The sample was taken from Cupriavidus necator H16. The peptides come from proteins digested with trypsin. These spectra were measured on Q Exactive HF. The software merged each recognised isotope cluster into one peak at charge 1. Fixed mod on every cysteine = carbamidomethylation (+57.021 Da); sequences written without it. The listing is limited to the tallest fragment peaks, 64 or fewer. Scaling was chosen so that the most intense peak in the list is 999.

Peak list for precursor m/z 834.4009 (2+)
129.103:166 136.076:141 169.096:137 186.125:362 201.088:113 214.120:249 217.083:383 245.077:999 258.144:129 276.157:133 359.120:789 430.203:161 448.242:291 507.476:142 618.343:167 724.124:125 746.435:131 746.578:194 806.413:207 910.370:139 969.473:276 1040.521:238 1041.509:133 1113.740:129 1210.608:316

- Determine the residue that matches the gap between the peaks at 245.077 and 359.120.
  That is a gap of 114.043, so it matches asparagine (N) (residue mass 114.043).

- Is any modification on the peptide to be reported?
  None to report.

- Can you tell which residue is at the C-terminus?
  Lysine (K)

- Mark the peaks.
  129.10 y1-H2O, 136.08 Imm-Y, 186.13 internal NV-CO, 201.09 internal AE, 214.12 internal NV, 217.08 a2, 245.08 b2, 258.14 y2-H2O, 276.16 y2, 359.12 b3, 448.24 y4, 618.34 y6, 806.41 y8, 969.47 y9, 1040.52 y10, 1210.61 y12

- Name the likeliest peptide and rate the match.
  DENVGIAYGMGLTAEK [very high, 99%]

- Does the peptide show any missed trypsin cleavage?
  No, none.

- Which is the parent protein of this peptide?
  acetyl-CoA C-acyltransferase (E6A55_02335, A0AAE5ZC13), residues 145 to 160; it is shared, with other genes numbering 1.